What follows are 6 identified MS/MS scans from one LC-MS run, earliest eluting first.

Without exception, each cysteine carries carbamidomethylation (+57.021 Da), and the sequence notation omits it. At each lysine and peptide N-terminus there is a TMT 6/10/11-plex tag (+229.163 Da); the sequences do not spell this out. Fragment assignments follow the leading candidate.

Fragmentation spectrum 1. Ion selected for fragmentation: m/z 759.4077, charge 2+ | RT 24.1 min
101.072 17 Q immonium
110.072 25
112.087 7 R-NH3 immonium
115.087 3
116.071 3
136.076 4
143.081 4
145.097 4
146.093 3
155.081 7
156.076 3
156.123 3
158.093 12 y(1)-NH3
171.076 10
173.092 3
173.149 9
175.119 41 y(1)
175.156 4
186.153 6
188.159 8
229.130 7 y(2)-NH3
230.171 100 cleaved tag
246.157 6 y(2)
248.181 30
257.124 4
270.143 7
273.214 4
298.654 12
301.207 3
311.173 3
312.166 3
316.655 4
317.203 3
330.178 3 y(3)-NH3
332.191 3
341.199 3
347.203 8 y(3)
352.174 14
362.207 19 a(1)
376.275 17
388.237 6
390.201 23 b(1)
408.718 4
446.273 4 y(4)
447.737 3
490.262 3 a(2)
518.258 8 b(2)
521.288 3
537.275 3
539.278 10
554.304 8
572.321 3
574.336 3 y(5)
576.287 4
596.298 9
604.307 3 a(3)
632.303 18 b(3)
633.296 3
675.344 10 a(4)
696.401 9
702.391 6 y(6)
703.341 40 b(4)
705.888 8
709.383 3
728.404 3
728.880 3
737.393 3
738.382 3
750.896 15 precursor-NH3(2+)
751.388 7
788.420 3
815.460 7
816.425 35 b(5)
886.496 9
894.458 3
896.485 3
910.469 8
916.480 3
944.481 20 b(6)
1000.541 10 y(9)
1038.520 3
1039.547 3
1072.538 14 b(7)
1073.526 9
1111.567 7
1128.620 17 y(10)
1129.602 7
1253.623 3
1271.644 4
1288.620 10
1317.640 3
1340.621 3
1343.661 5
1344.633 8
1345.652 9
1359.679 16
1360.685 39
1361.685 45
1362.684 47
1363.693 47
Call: CQNALQQVTAR, probability 0.99

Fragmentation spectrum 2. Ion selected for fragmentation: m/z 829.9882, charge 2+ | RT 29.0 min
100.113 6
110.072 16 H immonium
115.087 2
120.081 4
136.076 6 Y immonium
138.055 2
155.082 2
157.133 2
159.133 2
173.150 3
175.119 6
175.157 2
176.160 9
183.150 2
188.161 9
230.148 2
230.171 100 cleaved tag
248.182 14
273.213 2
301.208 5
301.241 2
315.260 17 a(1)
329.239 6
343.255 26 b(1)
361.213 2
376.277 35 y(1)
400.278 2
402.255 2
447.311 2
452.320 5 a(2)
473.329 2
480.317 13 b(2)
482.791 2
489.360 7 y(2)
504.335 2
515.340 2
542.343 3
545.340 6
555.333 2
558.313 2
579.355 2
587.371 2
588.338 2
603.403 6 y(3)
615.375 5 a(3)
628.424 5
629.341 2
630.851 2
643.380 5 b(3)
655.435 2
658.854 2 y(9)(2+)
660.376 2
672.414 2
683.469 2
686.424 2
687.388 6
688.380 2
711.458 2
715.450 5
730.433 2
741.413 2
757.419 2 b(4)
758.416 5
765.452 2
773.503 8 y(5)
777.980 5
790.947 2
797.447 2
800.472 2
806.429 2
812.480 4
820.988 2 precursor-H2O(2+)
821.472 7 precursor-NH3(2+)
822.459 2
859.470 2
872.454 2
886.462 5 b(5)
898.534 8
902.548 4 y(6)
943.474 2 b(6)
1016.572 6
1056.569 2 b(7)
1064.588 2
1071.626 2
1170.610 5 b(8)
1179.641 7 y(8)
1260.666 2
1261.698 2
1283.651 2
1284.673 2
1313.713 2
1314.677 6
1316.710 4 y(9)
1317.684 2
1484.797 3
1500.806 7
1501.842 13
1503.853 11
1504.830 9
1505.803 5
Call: LHYNEGLNIK, probability 0.99

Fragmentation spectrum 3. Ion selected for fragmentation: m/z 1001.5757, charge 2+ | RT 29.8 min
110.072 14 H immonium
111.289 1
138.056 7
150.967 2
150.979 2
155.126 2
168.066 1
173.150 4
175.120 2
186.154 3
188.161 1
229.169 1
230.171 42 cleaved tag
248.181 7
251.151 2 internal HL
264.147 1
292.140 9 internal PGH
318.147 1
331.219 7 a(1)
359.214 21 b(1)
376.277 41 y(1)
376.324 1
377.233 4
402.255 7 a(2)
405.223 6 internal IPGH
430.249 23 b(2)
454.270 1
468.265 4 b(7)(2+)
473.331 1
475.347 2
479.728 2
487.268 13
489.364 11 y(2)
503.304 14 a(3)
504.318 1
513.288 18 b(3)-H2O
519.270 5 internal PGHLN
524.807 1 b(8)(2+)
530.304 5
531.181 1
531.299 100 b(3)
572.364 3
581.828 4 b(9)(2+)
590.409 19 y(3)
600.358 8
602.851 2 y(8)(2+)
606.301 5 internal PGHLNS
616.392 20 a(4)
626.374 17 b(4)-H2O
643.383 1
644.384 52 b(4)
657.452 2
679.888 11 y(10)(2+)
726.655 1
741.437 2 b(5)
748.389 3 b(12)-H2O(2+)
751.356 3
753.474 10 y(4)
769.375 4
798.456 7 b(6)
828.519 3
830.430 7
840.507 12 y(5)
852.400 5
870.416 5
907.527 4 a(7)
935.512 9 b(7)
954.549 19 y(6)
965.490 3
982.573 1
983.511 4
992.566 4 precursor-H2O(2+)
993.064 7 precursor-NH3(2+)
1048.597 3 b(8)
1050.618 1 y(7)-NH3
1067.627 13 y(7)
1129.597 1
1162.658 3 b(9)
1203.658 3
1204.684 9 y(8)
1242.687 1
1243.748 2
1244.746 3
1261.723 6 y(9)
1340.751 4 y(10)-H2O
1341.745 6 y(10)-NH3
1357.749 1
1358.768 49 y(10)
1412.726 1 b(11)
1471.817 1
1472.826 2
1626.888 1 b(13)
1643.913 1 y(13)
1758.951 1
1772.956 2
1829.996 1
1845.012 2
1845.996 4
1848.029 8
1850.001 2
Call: EATIPGHLNSYTIK, probability 0.99

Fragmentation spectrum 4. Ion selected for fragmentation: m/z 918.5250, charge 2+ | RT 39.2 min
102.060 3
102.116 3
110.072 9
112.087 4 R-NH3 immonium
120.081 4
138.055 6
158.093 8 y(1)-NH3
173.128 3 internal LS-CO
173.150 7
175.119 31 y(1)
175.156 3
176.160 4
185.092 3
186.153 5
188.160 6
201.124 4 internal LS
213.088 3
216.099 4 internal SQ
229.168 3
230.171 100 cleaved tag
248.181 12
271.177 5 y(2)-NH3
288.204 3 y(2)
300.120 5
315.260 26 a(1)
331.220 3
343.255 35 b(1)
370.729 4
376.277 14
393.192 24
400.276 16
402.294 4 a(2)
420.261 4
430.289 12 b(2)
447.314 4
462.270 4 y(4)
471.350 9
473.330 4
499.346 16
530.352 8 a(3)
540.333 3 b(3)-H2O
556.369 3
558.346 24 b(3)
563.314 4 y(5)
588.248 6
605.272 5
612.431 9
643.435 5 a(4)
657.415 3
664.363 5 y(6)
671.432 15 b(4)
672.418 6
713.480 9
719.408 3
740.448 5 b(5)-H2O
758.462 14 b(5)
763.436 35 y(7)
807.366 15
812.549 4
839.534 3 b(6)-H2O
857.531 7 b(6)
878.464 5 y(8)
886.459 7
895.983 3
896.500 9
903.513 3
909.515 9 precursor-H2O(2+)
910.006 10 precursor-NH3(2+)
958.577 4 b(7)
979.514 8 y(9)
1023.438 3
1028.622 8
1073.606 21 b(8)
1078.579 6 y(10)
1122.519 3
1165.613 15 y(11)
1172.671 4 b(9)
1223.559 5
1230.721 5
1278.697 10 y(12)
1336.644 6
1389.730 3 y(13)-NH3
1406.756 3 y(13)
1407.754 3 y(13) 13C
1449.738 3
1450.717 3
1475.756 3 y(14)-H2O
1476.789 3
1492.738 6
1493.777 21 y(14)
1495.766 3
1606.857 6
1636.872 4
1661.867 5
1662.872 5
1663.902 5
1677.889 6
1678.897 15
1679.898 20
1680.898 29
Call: LSQLSVTDVTTSSLR, probability 0.90

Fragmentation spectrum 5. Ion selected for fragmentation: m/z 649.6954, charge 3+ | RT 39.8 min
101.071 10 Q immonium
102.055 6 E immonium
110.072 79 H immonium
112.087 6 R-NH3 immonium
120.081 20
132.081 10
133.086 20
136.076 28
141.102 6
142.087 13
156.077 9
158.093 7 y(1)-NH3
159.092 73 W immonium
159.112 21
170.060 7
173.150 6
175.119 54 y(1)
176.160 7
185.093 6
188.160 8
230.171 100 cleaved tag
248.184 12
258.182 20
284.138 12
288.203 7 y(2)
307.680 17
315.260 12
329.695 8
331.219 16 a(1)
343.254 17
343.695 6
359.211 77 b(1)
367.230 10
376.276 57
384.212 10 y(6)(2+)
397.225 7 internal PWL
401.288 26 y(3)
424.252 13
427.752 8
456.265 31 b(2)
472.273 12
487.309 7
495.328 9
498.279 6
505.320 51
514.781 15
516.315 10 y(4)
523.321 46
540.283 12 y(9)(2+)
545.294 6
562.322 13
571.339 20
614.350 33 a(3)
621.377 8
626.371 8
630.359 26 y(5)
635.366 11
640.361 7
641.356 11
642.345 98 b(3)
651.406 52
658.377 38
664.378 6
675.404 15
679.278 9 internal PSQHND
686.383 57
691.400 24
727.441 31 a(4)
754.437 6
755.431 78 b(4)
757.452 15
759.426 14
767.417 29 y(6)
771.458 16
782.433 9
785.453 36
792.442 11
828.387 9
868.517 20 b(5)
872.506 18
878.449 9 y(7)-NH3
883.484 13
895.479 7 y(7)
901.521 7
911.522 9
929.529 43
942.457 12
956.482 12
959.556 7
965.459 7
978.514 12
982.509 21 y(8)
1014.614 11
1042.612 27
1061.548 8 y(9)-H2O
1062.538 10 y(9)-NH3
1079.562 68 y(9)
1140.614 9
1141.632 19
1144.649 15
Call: EPWLLPSQHNDIIR, probability 0.99

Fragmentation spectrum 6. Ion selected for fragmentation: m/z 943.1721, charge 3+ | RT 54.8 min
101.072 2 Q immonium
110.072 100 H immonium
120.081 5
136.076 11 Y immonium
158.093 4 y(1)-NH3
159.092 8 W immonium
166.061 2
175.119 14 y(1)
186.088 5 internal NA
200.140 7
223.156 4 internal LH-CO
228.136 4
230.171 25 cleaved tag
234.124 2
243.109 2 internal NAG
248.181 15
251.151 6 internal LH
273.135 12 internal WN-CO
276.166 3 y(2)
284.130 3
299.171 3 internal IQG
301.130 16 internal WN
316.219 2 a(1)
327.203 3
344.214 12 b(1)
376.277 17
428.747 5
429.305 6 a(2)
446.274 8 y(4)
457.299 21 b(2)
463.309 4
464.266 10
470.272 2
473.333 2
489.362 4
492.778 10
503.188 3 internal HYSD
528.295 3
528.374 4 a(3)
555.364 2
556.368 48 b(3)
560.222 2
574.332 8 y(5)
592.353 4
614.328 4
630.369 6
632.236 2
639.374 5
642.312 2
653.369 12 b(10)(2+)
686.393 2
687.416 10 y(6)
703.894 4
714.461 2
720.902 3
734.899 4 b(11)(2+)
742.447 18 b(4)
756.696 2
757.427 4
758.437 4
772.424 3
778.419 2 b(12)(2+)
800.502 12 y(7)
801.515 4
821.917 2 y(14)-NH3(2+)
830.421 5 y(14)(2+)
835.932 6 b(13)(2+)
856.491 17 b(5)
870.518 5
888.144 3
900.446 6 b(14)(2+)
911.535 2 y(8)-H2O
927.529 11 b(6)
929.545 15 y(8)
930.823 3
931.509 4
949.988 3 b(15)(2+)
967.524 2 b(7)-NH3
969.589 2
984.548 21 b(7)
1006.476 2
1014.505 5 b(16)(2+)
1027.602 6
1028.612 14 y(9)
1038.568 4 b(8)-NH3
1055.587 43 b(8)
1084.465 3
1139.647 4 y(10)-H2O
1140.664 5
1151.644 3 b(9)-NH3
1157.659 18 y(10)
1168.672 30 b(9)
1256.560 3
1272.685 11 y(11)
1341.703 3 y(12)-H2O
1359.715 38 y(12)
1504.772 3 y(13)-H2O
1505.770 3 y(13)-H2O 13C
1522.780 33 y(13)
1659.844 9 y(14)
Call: NLVWNAGALHYSDEVEIIQGLTR, probability 0.99

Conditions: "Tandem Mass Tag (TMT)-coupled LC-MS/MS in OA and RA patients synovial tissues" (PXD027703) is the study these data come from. The sample was taken from Homo sapiens. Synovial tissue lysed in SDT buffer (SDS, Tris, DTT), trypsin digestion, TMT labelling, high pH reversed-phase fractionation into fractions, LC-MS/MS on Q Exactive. Recorded for this sample: run type: fraction series; material: synovial tissue; mixed groups: rheumatoid arthritis pools and osteoarthritis pools; extract: high pH reversed-phase peptide fraction. Digest: trypsin. Fragmentation was carried out by HCD, with Q Exactive as the instrument.